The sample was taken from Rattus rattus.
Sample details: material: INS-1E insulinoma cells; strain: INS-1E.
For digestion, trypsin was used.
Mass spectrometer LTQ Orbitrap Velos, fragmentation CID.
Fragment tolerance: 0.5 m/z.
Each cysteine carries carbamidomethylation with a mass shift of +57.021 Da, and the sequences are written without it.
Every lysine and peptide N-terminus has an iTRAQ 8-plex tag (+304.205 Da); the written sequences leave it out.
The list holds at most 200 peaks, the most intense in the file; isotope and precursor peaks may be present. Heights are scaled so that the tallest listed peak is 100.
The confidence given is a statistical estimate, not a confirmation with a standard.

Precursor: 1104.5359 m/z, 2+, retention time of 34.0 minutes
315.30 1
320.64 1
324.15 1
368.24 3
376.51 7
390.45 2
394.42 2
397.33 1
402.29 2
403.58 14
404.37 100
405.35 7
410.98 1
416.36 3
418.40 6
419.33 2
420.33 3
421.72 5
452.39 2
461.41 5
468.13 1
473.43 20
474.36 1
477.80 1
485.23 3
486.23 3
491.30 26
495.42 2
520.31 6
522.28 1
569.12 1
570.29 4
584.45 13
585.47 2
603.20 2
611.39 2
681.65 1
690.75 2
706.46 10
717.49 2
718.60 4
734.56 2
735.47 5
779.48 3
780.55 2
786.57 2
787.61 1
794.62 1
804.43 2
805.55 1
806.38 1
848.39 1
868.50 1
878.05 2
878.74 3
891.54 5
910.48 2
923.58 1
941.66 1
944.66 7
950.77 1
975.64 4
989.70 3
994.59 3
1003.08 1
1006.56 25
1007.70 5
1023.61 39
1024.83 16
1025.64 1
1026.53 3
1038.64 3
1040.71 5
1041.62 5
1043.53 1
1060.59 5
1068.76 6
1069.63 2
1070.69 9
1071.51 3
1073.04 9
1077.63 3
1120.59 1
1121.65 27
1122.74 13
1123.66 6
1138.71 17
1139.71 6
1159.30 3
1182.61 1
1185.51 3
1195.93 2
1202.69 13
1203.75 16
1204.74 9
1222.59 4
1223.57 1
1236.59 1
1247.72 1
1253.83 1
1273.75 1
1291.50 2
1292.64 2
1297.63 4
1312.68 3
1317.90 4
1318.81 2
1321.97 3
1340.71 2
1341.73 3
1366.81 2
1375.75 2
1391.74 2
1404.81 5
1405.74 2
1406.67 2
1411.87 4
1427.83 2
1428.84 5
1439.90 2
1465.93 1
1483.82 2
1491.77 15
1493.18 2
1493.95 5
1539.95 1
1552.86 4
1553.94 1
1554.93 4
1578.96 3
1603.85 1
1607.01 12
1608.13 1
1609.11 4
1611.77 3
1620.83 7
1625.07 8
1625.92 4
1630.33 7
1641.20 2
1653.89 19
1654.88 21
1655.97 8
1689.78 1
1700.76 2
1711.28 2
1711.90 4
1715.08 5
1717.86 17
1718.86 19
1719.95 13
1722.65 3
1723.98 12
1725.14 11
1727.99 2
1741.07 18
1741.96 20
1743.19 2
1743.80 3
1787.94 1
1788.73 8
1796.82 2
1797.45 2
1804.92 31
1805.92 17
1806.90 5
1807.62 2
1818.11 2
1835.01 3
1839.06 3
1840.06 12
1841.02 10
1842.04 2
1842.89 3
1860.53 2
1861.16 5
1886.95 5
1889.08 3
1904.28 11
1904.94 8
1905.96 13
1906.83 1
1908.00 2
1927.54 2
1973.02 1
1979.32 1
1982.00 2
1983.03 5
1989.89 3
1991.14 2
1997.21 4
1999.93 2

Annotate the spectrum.
485.23 (y3+) | 584.45 (y4+) | 1202.69 (y10+) | 1404.81 (y12+) | 1491.77 (y13+) | 1620.83 (y14+) | 1717.86 (y15+) | 1804.92 (y16+) | 404.37 (b1+) | 491.30 (b2+) | 891.54 (b6+) | 1006.56 (b7+) | 1121.65 (b8+) | 1222.59 (b9+) | 1723.98 (b14+) | 1886.95 (b15+) | 1070.69 (y9-NH3+) | 473.43 (b2-H2O+) | 786.57 (b5-H2O+) | 1607.01 (b13-H2O+) | 1483.82 (a12+) | 405.35 (b1+ isotope) | 474.36 (b2-H2O+ isotope) | 585.47 (y4+ isotope) | 787.61 (b5-H2O+ isotope) | 1007.70 (b7+ isotope) | 1071.51 (y9-NH3+ isotope) | 1122.74 (b8+ isotope) | 1223.57 (b9+ isotope) | 1405.74 (y12+ isotope) | 1608.13 (b13-H2O+ isotope) | 1718.86 (y15+ isotope) | 1725.14 (b14+ isotope) | 1805.92 (y16+ isotope)

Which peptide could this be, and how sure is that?
VSPESSDDTSTTIVYRM[Oxidation]
Estimated probability: 99%

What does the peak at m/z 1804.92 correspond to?
The peak at m/z 1804.92 is the ion y16+, which here means the last 16 residues (SPESSDDTSTTIVYRM), charge 1+.